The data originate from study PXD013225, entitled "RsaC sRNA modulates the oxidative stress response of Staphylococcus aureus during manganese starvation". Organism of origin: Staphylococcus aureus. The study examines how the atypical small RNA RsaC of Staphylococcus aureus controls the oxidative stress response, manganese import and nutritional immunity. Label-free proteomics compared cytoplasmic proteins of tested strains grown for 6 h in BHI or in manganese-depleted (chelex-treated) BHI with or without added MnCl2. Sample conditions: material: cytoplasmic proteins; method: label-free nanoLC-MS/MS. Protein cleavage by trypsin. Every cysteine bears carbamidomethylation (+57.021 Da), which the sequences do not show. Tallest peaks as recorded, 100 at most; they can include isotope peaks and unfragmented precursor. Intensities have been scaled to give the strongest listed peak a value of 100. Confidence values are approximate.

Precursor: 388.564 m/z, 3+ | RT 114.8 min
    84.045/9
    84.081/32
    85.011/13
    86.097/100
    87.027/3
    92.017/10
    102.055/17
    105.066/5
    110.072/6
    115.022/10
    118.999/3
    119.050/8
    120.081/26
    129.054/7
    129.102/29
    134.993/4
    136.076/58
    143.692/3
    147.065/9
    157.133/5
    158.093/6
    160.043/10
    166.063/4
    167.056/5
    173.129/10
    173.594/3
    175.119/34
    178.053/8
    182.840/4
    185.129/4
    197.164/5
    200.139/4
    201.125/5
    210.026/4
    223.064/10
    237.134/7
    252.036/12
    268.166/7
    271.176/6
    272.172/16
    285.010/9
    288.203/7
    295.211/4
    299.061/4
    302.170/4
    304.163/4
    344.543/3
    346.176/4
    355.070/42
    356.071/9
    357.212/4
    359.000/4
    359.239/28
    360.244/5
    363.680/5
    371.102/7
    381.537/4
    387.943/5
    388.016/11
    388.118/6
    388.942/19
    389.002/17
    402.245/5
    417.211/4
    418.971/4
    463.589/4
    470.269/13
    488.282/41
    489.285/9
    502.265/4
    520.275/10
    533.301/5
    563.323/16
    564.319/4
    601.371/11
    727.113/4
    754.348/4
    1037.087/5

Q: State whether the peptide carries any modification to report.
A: The answer is no.

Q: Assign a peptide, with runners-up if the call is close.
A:
- AKLSYLEAIR - 99%

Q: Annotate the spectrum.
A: 84.045 is imm(E-H2O) | 84.081 is imm(K-NH3) | 86.097 is imm(L/I) | 102.055 is imm(E) | 136.076 is imm(Y) | 157.133 is internal AI-CO | 158.093 is y1-NH3 | 173.129 is internal LS-CO | 175.119 is y1 | 185.129 is internal AI | 200.139 is b2 | 201.125 is internal LS | 271.176 is y2-NH3 | 288.203 is y2 | 295.211 is b3-H2O | 359.239 is y3 | 360.244 is y3 isotope | 470.269 is y4-H2O | 488.282 is y4 | 489.285 is y4 isotope | 563.323 is b5 | 601.371 is y5

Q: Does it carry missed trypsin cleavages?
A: Missed after K2; count 1.

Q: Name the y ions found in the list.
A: y1, y2, y3, y4 and y5.

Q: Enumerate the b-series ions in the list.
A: b2 and b5.